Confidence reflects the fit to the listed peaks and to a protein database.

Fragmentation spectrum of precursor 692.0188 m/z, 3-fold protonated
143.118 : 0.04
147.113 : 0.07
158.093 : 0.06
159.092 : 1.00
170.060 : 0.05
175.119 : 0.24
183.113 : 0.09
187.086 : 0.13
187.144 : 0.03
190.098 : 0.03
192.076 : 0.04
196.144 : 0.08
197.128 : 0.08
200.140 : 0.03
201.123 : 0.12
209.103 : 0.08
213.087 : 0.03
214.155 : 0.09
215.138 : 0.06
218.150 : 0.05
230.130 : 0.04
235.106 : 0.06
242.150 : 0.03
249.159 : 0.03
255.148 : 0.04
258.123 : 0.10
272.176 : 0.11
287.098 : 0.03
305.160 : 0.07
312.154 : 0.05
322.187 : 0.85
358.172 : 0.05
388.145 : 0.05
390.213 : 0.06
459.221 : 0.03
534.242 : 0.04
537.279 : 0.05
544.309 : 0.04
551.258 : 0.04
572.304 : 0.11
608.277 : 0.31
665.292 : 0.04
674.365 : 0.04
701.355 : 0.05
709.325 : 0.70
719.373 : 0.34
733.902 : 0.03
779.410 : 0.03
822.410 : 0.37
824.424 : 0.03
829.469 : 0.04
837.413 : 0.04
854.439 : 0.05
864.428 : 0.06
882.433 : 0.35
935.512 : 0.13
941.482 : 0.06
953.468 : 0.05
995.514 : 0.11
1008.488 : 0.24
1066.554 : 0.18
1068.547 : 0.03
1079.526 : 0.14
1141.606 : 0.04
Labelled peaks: 158.093 (y1-NH3) | 159.092 (imm(W)) | 175.119 (y1) | 187.144 (internal-TL-CO) | 197.128 (internal-TL-H2O) | 215.138 (internal-TL) | 230.130 (internal-AW-CO) | 258.123 (internal-AW) | 287.098 (internal-GND) | 305.160 (y2-NH3) | 322.187 (y2) | 358.172 (b3) | 388.145 (internal-TGND) | 459.221 (b4) | 544.309 (a5) | 551.258 (y4) | 572.304 (b5) | 608.277 (y5) | 701.355 (b6-H2O) | 709.325 (y6) | 719.373 (b6) | 822.410 (y7) | 854.439 (a7) | 864.428 (b7-H2O) | 882.433 (b7) | 995.514 (b8) | 1008.488 (y8) | 1066.554 (b9) | 1079.526 (y9)
Proposed peptide: [+57.0215]-KGDTLFYIAWITGNDFR
Assignment confidence: 0.65
Other contenders: K[+57.0215]GDTLFYIAWITGNDFR (confidence 0.05)

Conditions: Material from Escherichia coli was analysed. Digestion was done with trypsin. The mass spectrometer used was Q Exactive, with HCD as the fragmentation method.